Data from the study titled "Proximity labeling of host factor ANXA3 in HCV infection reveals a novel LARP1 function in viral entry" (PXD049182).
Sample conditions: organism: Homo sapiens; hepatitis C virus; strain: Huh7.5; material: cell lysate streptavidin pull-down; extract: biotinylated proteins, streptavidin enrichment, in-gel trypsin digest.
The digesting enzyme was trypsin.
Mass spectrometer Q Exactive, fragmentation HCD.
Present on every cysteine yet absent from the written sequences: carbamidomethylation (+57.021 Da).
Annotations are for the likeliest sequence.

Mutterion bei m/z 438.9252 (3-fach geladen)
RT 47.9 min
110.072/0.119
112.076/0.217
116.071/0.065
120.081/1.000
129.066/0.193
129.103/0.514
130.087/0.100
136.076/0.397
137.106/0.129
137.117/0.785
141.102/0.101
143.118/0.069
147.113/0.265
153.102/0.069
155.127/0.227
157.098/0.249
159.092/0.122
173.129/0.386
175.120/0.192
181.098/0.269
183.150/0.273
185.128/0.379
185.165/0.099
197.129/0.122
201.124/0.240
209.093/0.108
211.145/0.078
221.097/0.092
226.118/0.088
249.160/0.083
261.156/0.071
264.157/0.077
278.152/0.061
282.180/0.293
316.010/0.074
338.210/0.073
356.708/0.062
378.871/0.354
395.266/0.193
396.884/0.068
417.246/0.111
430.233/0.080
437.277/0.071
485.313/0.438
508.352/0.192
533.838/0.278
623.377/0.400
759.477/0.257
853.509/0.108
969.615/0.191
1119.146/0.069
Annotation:
ion	m/z
y1	185.128
y2	282.180
y3	395.266
y4	508.352
y5	623.377
y6	759.477
y8	969.615
y8^2	485.313
y9^2	533.838
a2	221.097
Candidate peptides: {"M(ox)TPPIK(+8)DLLPR(+10)": 0.99}
PTMs: oxidation on M1, a heavy SILAC label on K6 and a heavy SILAC label on R11; Calculated monoisotopic mass: 1313.7496 Da; Matched intensity: 26%; Stretches of unproven order: M1-T2, P4-I5